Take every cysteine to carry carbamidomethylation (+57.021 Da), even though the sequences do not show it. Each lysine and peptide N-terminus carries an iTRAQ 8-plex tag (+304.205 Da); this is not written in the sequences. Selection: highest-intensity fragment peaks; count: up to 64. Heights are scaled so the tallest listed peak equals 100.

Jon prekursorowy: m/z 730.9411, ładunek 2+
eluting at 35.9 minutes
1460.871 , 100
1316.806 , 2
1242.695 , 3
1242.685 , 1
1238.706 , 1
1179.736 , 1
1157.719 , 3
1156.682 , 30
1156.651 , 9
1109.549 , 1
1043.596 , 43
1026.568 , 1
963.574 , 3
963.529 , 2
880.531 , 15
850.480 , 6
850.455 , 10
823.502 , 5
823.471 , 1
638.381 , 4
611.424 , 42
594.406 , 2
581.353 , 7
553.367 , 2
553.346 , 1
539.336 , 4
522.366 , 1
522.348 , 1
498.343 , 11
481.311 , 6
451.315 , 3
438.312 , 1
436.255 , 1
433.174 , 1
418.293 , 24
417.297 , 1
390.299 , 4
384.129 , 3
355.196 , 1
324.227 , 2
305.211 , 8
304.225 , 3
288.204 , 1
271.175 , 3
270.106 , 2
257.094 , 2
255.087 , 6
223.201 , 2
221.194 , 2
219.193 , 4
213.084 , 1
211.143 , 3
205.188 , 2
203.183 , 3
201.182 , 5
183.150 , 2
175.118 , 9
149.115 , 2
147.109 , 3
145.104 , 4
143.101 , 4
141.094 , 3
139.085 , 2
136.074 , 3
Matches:
#1 IYGPDIPLLR, very strong
Modifications: only the fixed ones
Elemental formula: C62[13C]7H113N16[15N]O17
Precursor mass error: -2.0 ppm
Matched intensity: 70%
Observed mass: 1459.868 Da
Interpreted peaks:
m/z 136.074: Y immonium
m/z 175.118: y1
m/z 183.150: int IP-CO
m/z 211.143: int IP
m/z 270.106: int GPD
m/z 271.175: y2-NH3
m/z 288.204: y2
m/z 305.211: tag ion
m/z 324.227: int IPL
m/z 390.299: a1
m/z 418.293: b1
m/z 433.174: int YGPD
m/z 481.311: y4-NH3
m/z 498.343: y4
m/z 553.367: a2
m/z 581.353: b2
m/z 594.406: y5-NH3
m/z 611.424: y5
m/z 638.381: b3
m/z 823.502: y7
m/z 850.455: b5
m/z 880.531: y8
m/z 963.529: b6
m/z 1026.568: y9-NH3
m/z 1043.596: y9
m/z 1460.871: parent

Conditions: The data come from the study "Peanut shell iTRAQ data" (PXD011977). Species sampled: Arachis hypogaea. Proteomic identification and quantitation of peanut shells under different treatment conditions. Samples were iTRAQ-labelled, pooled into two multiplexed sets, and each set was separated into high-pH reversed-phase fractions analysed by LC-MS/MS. Sample details: run type: fraction series; material: shell; extract: high-pH reversed-phase peptide fraction; itraq channels: mixed treatment conditions. Digestion: trypsin. Run on TripleTOF 5600.